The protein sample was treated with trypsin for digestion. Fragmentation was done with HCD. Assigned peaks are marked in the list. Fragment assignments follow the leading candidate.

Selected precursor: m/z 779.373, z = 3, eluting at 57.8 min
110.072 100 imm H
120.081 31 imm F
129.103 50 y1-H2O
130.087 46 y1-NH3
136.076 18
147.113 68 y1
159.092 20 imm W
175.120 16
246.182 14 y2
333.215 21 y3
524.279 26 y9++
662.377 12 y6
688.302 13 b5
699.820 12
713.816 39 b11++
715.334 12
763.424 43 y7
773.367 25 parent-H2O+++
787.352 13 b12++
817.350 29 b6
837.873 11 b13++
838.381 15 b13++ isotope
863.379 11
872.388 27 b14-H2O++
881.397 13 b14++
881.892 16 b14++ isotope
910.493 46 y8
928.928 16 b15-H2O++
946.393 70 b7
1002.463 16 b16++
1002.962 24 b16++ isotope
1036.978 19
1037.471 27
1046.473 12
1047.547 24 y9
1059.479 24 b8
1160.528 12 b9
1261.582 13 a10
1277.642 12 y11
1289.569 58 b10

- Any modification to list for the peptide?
  None to report.

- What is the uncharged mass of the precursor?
  2335.097 Da, which is the difference m/z − 1.00728 multiplied by 3.

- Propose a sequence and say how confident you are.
  TRDEWEEITEHFTSLESVK [99%]

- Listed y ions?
  y1, y2, y3, y6, y7, y8, y9 and y11.